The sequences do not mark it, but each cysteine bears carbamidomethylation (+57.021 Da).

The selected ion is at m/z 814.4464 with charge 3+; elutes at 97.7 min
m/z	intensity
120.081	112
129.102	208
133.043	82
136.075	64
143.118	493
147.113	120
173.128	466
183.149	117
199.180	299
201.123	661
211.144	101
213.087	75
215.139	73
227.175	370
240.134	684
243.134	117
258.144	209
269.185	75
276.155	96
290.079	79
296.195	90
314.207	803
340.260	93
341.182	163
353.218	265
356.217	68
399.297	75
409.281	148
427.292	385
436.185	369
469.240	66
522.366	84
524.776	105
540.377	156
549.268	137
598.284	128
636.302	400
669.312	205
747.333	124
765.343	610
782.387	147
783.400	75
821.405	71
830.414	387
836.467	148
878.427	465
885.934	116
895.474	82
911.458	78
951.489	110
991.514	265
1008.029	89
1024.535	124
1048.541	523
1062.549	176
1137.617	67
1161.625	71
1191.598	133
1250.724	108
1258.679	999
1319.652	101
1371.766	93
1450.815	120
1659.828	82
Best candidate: SLLLILEPDKQEALIESLCEK
Assignment confidence: very high
Not ruled out: none
Modified residues: only the fixed ones
Molecular formula: C108H185N25O36S
Monoisotopic mass: 2440.3135 Da
Precursor mass error: +1.6 ppm
Share of listed intensity explained: 66%
Backbone bonds with an ion: 16 of 20
Species: Homo sapiens
Peak assignments: 147.113 -> y1, 276.155 -> y2, 436.185 -> y3, 549.268 -> y4, 636.302 -> y5, 765.343 -> y6, 878.427 -> y7, 991.514 -> y8, 1062.549 -> y9, 1191.598 -> y10, 1319.652 -> y11, 1659.828 -> y14, 830.414 -> y14++, 951.489 -> y16++, 1008.029 -> y17++, 201.123 -> b2, 314.207 -> b3, 427.292 -> b4, 540.377 -> b5, 1250.724 -> b11, 1450.815 -> b13, 129.102 -> y1-H2O, 258.144 -> y2-H2O, 747.333 -> y6-H2O, 821.405 -> y14-H2O++, 885.934 -> y15-H2O++, 296.195 -> b3-H2O, 409.281 -> b4-H2O, 522.366 -> b5-H2O, 173.128 -> a2, 399.297 -> a4, 199.180 -> int LL-CO, 213.087 -> int PD, 215.139 -> int LE-CO, 227.175 -> int LL, 243.134 -> int LE, 290.079 -> int CE, 340.260 -> int LLL, 341.182 -> int PDK, 356.217 -> int ILE, 469.240 -> int PDKQ, 598.284 -> int PDKQE, 133.043 -> imm C(cam)

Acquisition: The material is from Homo sapiens. The experiment used HCD for fragmentation.